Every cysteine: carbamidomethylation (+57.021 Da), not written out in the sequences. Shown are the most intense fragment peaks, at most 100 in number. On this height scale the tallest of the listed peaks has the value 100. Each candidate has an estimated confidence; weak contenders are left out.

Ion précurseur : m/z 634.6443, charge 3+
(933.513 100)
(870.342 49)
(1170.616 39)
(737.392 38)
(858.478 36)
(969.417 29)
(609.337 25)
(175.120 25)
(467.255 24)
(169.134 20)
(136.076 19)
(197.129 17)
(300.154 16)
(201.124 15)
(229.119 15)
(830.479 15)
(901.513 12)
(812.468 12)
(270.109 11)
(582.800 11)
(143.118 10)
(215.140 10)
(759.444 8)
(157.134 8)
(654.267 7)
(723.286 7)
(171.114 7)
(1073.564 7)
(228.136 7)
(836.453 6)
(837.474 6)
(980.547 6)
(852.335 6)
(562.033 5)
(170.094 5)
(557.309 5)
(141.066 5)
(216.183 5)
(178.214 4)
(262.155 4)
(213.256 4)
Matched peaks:
| m/z | ion |
|---|---|
| 169.13 | internal VP-CO |
| 175.12 | y1 |
| 197.13 | internal VP |
| 201.12 | internal VT |
| 228.14 | internal VQ |
| 229.12 | internal EV |
| 467.26 | y8 2+ |
| 609.34 | y5 |
| 654.27 | b5 |
| 723.29 | b6-H2O |
| 737.39 | y6 |
| 836.45 | y7 |
| 852.34 | b7-H2O |
| 870.34 | b7 |
| 933.51 | y8 |
| 969.42 | b8 |
Best hit: HLCQDSEVPVQSFVTR, probability 90%
Calculated monoisotopic mass: 1900.9101 Da | Share of listed intensity explained: 59% | Bond coverage: 7 of 15 | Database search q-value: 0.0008 | Protein match: Probable M18 family aminopeptidase 2 (apeB, Q9HYZ3) | Residues: 354-369 | Protein's organism: Pseudomonas aeruginosa

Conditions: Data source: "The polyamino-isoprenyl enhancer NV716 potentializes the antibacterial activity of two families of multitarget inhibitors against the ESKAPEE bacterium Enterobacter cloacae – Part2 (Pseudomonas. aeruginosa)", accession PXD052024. Species: Pseudomonas aeruginosa BWHPSA046. Experimental condition: strain: PAO1; material: total cell lysate; extract: streptavidin enrichment of desthiobiotin-clicked proteins. Digest: trypsin. Acquisition instrument: Q Exactive Plus. Fragments with a clear isotope pattern were recalculated as singly charged ions.